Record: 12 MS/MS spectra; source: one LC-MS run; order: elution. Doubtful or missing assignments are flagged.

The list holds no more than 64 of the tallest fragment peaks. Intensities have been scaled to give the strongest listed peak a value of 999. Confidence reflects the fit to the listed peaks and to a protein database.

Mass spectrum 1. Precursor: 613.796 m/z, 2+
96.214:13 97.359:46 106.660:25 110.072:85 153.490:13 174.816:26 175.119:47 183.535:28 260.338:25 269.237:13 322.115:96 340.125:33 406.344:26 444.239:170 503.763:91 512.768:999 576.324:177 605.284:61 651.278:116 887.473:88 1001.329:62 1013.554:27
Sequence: SDHPVDASSRR, probability 0.90
Elemental formula: C48H79N19O19 | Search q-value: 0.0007
Ion assignments:
175.119,y(1)
576.324,y(5)
887.473,y(8)
444.239,y(8)(2+)
512.768,y(9)(2+)
340.125,b(3)
651.278,b(6)
503.763,y(9)-H2O(2+)
322.115,b(3)-H2O
605.284,precursor-NH3(2+)
110.072,Imm-H

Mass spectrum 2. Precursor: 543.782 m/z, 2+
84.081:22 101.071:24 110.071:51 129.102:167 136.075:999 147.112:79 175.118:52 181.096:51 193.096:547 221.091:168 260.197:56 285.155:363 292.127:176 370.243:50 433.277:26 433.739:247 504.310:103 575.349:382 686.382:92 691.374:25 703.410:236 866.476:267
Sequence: GYYQAAASKK, probability 0.99
Elemental formula: C49H75N13O15 | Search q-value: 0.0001
Ion assignments:
147.112,y(1)
433.277,y(4)
504.310,y(5)
575.349,y(6)
703.410,y(7)
866.476,y(8)
433.739,y(8)(2+)
221.091,b(2)
129.102,y(1)-H2O
686.382,y(7)-NH3
193.096,a(2)
292.127,int. YQ
84.081,Imm-K-NH3
101.071,Imm-Q
136.075,Imm-Y

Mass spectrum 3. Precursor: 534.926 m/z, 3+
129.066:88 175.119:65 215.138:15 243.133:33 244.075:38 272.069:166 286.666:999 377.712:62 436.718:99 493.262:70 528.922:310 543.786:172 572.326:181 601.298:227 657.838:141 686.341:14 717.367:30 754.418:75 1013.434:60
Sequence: QC[Carbamidomethyl]LDTIANDPGSRR, probability 0.99
Elemental formula: C63H107N23O24S | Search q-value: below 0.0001
Ion assignments:
175.119,y(1)
572.326,y(5)
286.666,y(5)(2+)
436.718,y(8)(2+)
493.262,y(9)(2+)
543.786,y(10)(2+)
601.298,y(11)(2+)
657.838,y(12)(2+)
272.069,b(2)-NH3
1013.434,b(9)-H2O
528.922,precursor-H2O(3+)
215.138,int. TI

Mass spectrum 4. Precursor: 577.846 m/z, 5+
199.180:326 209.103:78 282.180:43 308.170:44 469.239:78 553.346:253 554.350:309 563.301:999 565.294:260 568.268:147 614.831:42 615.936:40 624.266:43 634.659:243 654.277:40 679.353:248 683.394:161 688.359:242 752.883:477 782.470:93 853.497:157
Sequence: HAVWC[Carbamidomethyl]QEEPMNQGAWYSSQHHM[Oxidation]R, probability 0.50 or HAVWC[Carbamidomethyl]QEEPM[Oxidation]NQGAWYSSQHHMR, probability 0.10
Positional isomers that this scan does not fully resolve.
Ion assignments for the leading candidate:
624.266,y(9)(2+)
615.936,y(15)(3+)
209.103,b(2)
308.170,b(3)
654.277,b(5)

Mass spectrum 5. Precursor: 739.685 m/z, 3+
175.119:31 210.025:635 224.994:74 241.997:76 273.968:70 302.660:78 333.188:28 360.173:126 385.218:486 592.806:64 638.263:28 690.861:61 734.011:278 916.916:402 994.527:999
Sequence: RLDPAHFC[Carbamidomethyl]SVISDDRDASR, probability 0.90
Elemental formula: C91H145N31O32S | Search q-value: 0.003
Ion assignments:
175.119,y(1)
333.188,y(3)
302.660,y(5)(2+)
360.173,y(6)(2+)
916.916,y(16)(2+)
385.218,b(3)
734.011,precursor-NH3(3+)

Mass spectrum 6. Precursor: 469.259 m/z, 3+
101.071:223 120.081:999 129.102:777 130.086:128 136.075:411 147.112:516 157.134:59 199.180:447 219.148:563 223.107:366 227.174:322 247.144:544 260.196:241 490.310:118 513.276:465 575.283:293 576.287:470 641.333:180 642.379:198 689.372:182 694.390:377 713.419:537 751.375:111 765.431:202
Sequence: QRVEQAGFMVLK, probability 0.99
Elemental formula: C62H104N18O17S | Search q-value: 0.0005
Ion assignments:
147.112,y(1)
260.196,y(2)
694.390,y(6)
765.431,y(7)
513.276,b(4)
641.333,b(5)
129.102,y(1)-H2O
130.086,y(1)-NH3
751.375,b(7)-H2O
101.071,a(1)
120.081,Imm-F

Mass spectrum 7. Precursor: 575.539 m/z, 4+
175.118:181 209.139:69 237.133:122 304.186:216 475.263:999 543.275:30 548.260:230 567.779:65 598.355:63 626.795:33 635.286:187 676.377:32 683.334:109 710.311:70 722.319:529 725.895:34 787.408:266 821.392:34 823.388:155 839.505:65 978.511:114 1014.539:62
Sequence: HVADTADIKEGDLLVSSGMGQR, probability 0.90
Elemental formula: C95H159N29O35S | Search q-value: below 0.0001
Ion assignments:
175.118,y(1)
548.260,y(5)
635.286,y(6)
722.319,y(7)
821.392,y(8)
237.133,b(2)
710.311,b(7)
823.388,b(8)
626.795,b(12)(2+)
683.334,b(13)(2+)
209.139,a(2)

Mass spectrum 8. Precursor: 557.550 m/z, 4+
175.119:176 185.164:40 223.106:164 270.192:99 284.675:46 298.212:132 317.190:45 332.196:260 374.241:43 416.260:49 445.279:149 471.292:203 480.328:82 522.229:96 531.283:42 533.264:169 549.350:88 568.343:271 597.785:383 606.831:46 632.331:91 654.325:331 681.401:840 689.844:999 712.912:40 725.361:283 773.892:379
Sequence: RIPLSNPAAIEMAEQAGFRR, probability 0.90
Elemental formula: C96H159N31O28S | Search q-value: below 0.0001
Ion assignments:
175.119,y(1)
533.264,y(9)(2+)
597.785,y(10)(2+)
654.325,y(11)(2+)
689.844,y(12)(2+)
725.361,y(13)(2+)
773.892,y(14)(2+)
270.192,b(2)
480.328,b(4)
681.401,b(6)
549.350,b(5)-H2O
332.196,b(6)-H2O(2+)

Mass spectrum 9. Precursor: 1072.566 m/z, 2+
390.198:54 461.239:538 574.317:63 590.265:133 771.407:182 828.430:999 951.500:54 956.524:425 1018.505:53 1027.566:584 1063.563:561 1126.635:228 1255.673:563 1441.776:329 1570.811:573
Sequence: EIFAIESVEVAKGPNSAIGGR, probability 0.99
Elemental formula: C94H154N26O31 | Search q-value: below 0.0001
Ion assignments:
771.407,y(8)
828.430,y(9)
956.524,y(10)
1027.566,y(11)
1126.635,y(12)
1255.673,y(13)
1441.776,y(15)
1570.811,y(16)
951.500,y(19)(2+)
390.198,b(3)
461.239,b(4)
574.317,b(5)
1018.505,b(9)
1063.563,precursor-H2O(2+)

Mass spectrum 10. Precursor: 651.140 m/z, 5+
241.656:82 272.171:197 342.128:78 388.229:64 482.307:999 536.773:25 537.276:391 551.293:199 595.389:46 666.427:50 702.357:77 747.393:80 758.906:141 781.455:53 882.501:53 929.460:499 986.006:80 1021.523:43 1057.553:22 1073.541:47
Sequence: LAEEEKPGAVHLELPEDIAAEQTDALPIPR, probability 0.90
Elemental formula: C143H231N37O49 | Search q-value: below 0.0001
Ion assignments:
272.171,y(2)
482.307,y(4)
241.656,y(4)(2+)
595.389,y(5)
666.427,y(6)
781.455,y(7)
882.501,y(8)
702.357,b(13)(2+)
758.906,b(14)(2+)
929.460,b(17)(2+)
986.006,b(18)(2+)
1021.523,b(19)(2+)
342.128,int. PED

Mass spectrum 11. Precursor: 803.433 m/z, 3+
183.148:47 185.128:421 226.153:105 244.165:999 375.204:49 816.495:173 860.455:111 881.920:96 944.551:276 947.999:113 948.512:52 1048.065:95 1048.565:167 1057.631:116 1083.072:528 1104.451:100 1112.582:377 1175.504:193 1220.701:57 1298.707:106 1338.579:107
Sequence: AIESITLDREVAHLKDELMPK, probability 0.90
Elemental formula: C105H178N28O34S | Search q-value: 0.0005
Ion assignments:
244.165,y(2)
375.204,y(3)
860.455,y(7)
947.999,y(16)(2+)
1048.065,y(18)(2+)
1112.582,y(19)(2+)
185.128,b(2)
1298.707,b(12)
1083.072,b(19)(2+)
226.153,y(2)-H2O
1048.565,y(18)(2+)+i

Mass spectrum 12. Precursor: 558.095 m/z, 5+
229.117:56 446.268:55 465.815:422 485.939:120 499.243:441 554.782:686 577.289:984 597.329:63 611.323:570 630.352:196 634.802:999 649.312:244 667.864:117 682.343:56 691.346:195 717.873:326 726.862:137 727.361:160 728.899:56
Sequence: LDEKVIHSADLIALDGVEEGGFFRR, probability 0.90
Elemental formula: C124H196N34O39 | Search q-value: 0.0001
Ion assignments:
499.243,y(8)(2+)
577.289,y(10)(2+)
634.802,y(11)(2+)
691.346,y(12)(2+)
726.862,y(13)(2+)
229.117,b(2)
554.782,b(10)(2+)
611.323,b(11)(2+)
667.864,b(12)(2+)
597.329,b(17)(3+)
682.343,y(12)-H2O(2+)
727.361,y(13)(2+)+i

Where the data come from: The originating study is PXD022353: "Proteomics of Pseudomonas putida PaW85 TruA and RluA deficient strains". The sample was obtained from Pseudomonas putida KT2440. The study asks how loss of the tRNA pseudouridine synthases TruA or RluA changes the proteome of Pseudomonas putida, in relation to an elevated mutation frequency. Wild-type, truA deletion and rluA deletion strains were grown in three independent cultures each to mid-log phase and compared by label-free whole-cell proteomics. Recorded for this sample: strain: PaW85 (KT2440 isogenic); material: whole cells; genotype: rluA deletion; medium: M9 glucose + casamino acids; time: mid-log phase. Proteins were cut into peptides with trypsin. Instrument: LTQ Orbitrap XL.